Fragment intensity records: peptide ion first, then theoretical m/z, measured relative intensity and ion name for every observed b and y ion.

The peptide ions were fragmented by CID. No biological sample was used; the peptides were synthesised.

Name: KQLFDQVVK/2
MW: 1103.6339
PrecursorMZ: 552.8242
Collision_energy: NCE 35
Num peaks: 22
246.181 10 y2
257.161 5 b2
259.160 2 b4^2
294.671 2 y5^2
316.674 1 b5^2
345.250 3 y3
368.205 3 y6^2
370.245 7 b3
380.703 2 b6^2
430.237 3 b7^2
473.308 45 y4
479.771 37 b8^2
488.777 11 y8^2
517.313 20 b4
588.335 19 y5
632.340 41 b5
735.404 44 y6
760.399 10 b6
848.488 100 y7
859.467 31 b7
958.536 41 b8
976.546 83 y8

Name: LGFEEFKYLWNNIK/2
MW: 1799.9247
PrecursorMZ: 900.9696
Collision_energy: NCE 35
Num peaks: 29
318.181 3 b3
374.240 2 y3
447.224 9 b4
488.283 2 y4
507.750 2 b8^2
539.806 4 y8^2
564.292 2 b9^2
576.266 13 b5
613.340 7 y9^2
657.332 5 b10^2
674.362 4 y5
677.861 17 y10^2
714.353 1 b11^2
723.335 18 b6
742.383 15 y11^2
771.375 3 b12^2
787.446 10 y6
815.917 25 y12^2
827.917 4 b13^2
844.428 23 y13^2
851.430 4 b7
950.509 3 y7
1014.493 1 b8
1078.604 100 y8
1225.673 67 y9
1354.715 31 y10
1483.758 5 y11
1630.826 1 y12
1654.826 3 b13

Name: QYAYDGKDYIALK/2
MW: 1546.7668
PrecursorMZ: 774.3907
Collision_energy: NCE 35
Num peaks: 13
331.234 18 y3
363.166 9 b3
607.381 36 y5
628.830 36 y11^2
701.338 18 b12^2
710.361 27 y12^2
722.408 18 y6
907.525 100 y8
941.400 9 b8
1022.552 45 y9
1185.615 36 y10
1256.652 36 y11
1401.668 9 b12

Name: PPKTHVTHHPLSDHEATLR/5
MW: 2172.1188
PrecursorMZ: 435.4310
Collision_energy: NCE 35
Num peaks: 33
175.119 5 y1
195.113 1 b2
281.161 4 b5^2
288.203 3 y2
295.169 1 y5^2
330.695 4 b6^2
345.854 14 b9^3
363.698 5 y6^2
380.200 100 y10^3
389.251 11 y3
415.900 5 b11^3
425.886 15 y11^3
449.748 16 b8^2
460.288 23 y4
464.728 19 y8^2
471.573 3 y12^3
483.253 10 b13^3
505.255 14 y13^3
518.278 65 b9^2
521.270 9 y9^2
528.939 9 b14^3
538.278 9 y14^3
561.314 6 b5
569.796 21 y10^2
571.953 2 b15^3
583.964 1 y15^3
589.330 9 y5
617.647 6 y16^3
629.315 3 b17^3
638.326 2 y11^2
724.376 5 b13^2
726.389 2 y6
928.448 1 y8

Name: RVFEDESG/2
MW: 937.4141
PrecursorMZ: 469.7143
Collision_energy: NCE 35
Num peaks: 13
163.071 14 y2
256.177 3 b2
292.114 2 y3
388.682 8 b6^2
403.245 5 b3
407.141 5 y4
432.198 100 b7^2
532.288 10 b4
536.183 2 y5
647.315 6 b5
683.252 2 y6
776.357 51 b6
863.389 2 b7